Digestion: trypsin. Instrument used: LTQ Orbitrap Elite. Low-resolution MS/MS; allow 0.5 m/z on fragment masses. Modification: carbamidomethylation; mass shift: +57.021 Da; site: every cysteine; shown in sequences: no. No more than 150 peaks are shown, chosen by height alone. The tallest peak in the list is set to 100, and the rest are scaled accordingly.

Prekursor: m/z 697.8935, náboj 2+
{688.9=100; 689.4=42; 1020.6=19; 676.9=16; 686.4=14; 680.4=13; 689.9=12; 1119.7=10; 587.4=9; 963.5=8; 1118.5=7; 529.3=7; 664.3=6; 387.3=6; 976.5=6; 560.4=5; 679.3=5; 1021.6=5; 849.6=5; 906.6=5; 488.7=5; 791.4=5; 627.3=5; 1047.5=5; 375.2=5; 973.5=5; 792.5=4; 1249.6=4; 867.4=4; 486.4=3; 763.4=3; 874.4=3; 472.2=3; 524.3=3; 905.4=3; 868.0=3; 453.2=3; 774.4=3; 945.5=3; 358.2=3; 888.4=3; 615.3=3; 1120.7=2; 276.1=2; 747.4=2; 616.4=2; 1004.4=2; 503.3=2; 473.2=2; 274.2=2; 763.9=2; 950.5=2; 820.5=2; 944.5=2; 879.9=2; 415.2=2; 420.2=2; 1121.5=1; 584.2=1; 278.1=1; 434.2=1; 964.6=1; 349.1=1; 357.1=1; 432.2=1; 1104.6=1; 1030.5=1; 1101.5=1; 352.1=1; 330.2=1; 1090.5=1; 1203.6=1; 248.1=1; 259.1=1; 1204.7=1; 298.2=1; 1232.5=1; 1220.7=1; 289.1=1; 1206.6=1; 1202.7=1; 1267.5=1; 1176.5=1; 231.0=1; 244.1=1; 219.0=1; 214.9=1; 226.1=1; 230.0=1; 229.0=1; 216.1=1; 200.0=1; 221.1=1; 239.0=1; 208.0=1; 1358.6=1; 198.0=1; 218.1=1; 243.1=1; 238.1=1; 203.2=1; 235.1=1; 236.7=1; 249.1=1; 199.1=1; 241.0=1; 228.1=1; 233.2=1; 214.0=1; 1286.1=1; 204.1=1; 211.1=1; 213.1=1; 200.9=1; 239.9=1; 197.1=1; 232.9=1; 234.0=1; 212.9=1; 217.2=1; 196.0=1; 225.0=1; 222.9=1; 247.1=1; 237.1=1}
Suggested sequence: QFVGGGYVTVLVR
Match confidence: 99%
Molecular formula: C65H103N17O17; Monoisotopic mass: 1393.7718 Da; Error: +0.5 ppm; Backbone bonds with an ion: 10 of 12; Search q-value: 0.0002; Neutral mass: 1393.772 Da; Residues whose order the peaks leave open: Q1-F2, V12-R13
Explained peaks:
y2: 274.2
y3: 387.3
y4: 486.4
y5: 587.4
y6: 686.4
y7: 849.6
y8: 906.6
y9: 963.5
y10: 1020.6
y11: 1119.7
y11^2: 560.4
b2: 276.1
b3: 375.2
y8-H2O: 888.4
y9-H2O: 945.5
b3-NH3: 358.2
b5-NH3: 472.2
b6-NH3: 529.3
b8-NH3: 791.4
precursor-H2O^2: 688.9
y9 iso1: 964.6
y10 iso1: 1021.6
y11 iso1: 1120.7